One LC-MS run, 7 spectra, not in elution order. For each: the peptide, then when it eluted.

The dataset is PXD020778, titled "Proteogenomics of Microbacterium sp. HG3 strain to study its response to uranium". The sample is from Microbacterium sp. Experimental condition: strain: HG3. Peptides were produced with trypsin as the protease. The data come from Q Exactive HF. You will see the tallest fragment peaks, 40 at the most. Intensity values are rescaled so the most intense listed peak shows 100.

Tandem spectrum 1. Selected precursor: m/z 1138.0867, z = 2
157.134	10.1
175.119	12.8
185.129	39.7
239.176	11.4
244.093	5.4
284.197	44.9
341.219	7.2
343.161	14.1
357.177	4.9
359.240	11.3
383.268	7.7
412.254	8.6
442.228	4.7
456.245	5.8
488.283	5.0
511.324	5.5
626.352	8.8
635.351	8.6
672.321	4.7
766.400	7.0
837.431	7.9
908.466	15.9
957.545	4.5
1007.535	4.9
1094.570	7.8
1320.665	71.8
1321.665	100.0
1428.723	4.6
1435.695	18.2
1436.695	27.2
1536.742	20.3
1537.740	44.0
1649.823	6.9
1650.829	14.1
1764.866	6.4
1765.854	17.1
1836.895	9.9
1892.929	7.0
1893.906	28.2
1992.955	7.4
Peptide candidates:
  ALVVGADLTDPESVAAMFEAIR: 0.99
Ions assigned:
  157.134 a2
  175.119 y1
  185.129 b2
  244.093 internal GAD
  284.197 b3
  343.161 internal VGAD
  357.177 internal GADL
  359.240 y3
  383.268 b4
  488.283 y4
  511.324 b6
  626.352 b7
  635.351 y5
  766.400 y6
  837.431 y7
  908.466 y8
  1007.535 y9
  1094.570 y10
  1320.665 y12
  1321.665 y12 M+1
  1435.695 y13
  1436.695 y13 M+1
  1536.742 y14
  1649.823 y15
  1764.866 y16
  1892.929 y18
Retention time: 128.7 min

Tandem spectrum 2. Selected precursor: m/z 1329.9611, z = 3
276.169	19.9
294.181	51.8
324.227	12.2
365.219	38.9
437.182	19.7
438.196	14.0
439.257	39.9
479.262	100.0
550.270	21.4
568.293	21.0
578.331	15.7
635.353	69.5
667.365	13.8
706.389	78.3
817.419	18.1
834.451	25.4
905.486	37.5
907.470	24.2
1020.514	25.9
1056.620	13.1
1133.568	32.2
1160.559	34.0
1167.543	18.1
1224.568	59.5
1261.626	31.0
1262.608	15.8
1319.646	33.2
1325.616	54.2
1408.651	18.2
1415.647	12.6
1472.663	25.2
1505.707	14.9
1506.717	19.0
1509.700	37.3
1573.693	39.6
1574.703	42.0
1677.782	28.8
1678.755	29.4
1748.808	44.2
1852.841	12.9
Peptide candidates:
  GYISFKPNPEWWGDAPLLDEVTM[Oxidation]TGM[Oxidation]DAQAGVNAFK: 0.99
Ions assigned:
  276.169 y2-H2O
  294.181 y2
  324.227 internal PLL
  365.219 y3
  438.196 internal PNPE
  439.257 internal PLLD
  479.262 y4
  550.270 b5-H2O
  578.331 y5
  635.353 y6
  667.365 internal PLLDEV
  706.389 y7
  817.419 y8-NH3
  834.451 y8
  905.486 y9
  907.470 b8
  1020.514 y10
  1133.568 b10
  1167.543 y11
  1224.568 y12
  1261.626 y13-CH4SO
  1319.646 b11
  1325.616 y13
  1408.651 y14-CH4SO
  1472.663 y14
  1509.700 y15-CH4SO
  1573.693 y15
  1574.703 y15 M+1
  1677.782 b14
  1748.808 b15
  1852.841 y18-CH4SO
Retention time: 114.7 min

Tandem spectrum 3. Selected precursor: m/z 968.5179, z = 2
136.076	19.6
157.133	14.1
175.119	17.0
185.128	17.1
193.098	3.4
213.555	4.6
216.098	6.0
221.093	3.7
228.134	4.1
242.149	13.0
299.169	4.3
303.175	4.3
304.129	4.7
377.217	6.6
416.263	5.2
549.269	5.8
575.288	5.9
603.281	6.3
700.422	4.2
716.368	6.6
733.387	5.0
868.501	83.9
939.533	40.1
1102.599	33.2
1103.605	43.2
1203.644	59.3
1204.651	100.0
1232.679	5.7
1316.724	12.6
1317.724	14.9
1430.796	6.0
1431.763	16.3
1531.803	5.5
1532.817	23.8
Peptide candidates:
  ALGYTNITYAPAGQVIQR: 0.99
Ions assigned:
  136.076 immonium Y
  157.133 a2
  175.119 y1
  185.128 b2
  193.098 internal GY-CO
  216.098 internal TN
  221.093 internal GY
  228.134 internal NI
  242.149 b3
  303.175 y2
  416.263 y3
  603.281 b6-NH3
  700.422 y6
  716.368 b7-NH3
  733.387 b7
  868.501 y8
  939.533 y9
  1102.599 y10
  1103.605 y10 M+1
  1203.644 y11
  1316.724 y12
  1317.724 y12 M+1
  1430.796 y13
  1531.803 y14
Retention time: 66.3 min

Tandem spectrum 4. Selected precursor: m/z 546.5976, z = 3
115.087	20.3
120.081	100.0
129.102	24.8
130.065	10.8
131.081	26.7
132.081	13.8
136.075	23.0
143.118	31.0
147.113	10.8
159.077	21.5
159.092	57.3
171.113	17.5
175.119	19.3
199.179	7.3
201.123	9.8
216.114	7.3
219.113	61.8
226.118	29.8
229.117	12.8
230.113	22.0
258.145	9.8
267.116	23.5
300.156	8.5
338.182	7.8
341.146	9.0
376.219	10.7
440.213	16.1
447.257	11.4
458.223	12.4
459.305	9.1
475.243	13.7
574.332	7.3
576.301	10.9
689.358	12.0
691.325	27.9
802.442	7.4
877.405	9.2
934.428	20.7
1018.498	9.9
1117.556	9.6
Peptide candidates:
  SAAVEVFGWDEATQK: 0.99
Ions assigned:
  120.081 immonium F
  129.102 y1-H2O
  131.081 a2
  143.118 internal AV-CO
  147.113 y1
  159.077 b2
  159.092 immonium W
  171.113 internal AV
  201.123 internal VE-CO
  229.117 internal VE
  230.113 b3
  258.145 y2-NH3
  300.156 internal AVE
  376.219 y3
  440.213 b5-H2O
  447.257 y4
  458.223 b5
  576.301 y5
  691.325 y6
  877.405 y7
  934.428 y8
Retention time: 71.8 min

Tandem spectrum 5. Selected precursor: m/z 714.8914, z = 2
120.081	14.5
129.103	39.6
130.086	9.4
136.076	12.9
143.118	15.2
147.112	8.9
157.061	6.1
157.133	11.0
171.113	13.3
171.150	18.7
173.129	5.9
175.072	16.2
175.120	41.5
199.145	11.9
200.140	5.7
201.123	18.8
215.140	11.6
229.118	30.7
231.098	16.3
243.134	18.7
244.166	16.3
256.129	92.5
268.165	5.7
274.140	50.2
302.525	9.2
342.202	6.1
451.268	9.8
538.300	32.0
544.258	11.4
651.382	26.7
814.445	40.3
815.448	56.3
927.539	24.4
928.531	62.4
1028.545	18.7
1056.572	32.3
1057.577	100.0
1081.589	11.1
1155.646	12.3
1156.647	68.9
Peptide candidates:
  SSVVELYISYLR: 0.99
Ions assigned:
  136.076 immonium Y
  157.061 b2-H2O
  175.072 b2
  175.120 y1
  256.129 b3-H2O
  274.140 b3
  342.202 internal VEL
  451.268 y3
  538.300 y4
  651.382 y5
  814.445 y6
  927.539 y7
  1056.572 y8
  1155.646 y9
Retention time: 101.2 min

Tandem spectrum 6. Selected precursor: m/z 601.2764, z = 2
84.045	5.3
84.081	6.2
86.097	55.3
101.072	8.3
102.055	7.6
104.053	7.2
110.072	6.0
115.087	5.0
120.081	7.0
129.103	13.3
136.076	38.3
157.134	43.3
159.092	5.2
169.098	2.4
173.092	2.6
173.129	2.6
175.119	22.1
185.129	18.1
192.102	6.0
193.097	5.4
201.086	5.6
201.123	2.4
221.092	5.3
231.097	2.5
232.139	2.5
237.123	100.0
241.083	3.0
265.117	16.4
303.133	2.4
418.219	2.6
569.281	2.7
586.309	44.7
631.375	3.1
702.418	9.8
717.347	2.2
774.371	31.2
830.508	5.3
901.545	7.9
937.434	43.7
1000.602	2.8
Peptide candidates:
  TYYGMPAWGR: 0.99
Ions assigned:
  104.053 immonium M
  136.076 immonium Y
  159.092 immonium W
  169.098 internal PA
  175.119 y1
  193.097 internal YG-CO
  221.092 internal YG
  232.139 y2
  237.123 a2
  265.117 b2
  418.219 y3
  569.281 y5-NH3
  586.309 y5
  717.347 y6
  774.371 y7
  937.434 y8
Probable co-eluting peptide: ALEEADGDVAKATEILR, 3+, precursor 600.98. Ions: b2 185.129, y5 631.375, y6 702.418, y7 830.508, y8 901.545
Retention time: 61.7 min

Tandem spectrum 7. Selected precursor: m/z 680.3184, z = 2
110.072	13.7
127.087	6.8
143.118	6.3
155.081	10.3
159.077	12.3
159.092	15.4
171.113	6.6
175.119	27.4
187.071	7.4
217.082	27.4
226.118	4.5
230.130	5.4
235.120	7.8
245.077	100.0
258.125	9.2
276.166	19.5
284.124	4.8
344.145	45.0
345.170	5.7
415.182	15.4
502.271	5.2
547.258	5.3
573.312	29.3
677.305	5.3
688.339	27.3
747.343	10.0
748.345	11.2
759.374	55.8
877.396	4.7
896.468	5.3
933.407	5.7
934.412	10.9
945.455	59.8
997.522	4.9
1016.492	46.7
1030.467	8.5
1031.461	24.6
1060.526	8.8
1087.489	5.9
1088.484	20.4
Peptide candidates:
  DEVAWADANNVR: 0.99
Ions assigned:
  143.118 internal VA-CO
  159.077 internal AD-CO
  159.092 immonium W
  171.113 internal VA
  175.119 y1
  187.071 internal AD
  217.082 a2
  230.130 internal AW-CO
  245.077 b2
  258.125 internal AW
  344.145 b3
  415.182 b4
  502.271 y4
  573.312 y5
  688.339 y6
  759.374 y7
  945.455 y8
  1016.492 y9
Retention time: 47.3 min